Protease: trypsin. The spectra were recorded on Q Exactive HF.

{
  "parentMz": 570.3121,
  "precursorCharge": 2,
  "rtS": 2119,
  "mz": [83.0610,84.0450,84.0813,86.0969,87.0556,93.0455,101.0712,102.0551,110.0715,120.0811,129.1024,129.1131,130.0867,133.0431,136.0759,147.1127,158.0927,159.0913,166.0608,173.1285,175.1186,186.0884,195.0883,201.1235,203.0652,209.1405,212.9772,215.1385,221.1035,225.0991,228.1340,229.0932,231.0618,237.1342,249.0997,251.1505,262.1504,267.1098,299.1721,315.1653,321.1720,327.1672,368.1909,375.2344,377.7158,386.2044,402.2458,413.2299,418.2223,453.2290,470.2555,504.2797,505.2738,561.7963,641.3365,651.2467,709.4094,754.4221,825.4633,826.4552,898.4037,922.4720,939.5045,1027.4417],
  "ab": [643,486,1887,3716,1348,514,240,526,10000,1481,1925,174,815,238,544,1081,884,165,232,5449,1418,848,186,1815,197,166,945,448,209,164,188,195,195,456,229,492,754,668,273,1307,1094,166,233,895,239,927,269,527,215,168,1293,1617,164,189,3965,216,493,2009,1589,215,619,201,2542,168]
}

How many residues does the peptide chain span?
10 residues long.

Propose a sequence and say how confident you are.
SLNAIHEISR
Reliability: secure, 99%

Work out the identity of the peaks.
m/z 84.05: Imm-E-H2O
m/z 86.10: Imm-L/I
m/z 87.06: Imm-N
m/z 102.06: Imm-E
m/z 110.07: Imm-H
m/z 129.11: Imm-R
m/z 158.09: y1-NH3
m/z 173.13: a2
m/z 175.12: y1
m/z 186.09: int(NA)
m/z 201.12: b2
m/z 228.13: int(LN)
m/z 249.10: int(HE-H2O)
m/z 251.15: int(IH)
m/z 262.15: y2
m/z 267.11: int(HE)
m/z 299.17: int(LNA)
m/z 315.17: b3
m/z 321.17: y5^2
m/z 368.19: b4-H2O
m/z 375.23: y3
m/z 377.72: y6^2
m/z 386.20: b4
m/z 413.23: y7^2
m/z 470.26: y8^2
m/z 504.28: y4
m/z 561.80: parent-NH3^2
m/z 641.34: y5
m/z 754.42: y6
m/z 825.46: y7
m/z 922.47: y8-NH3
m/z 939.50: y8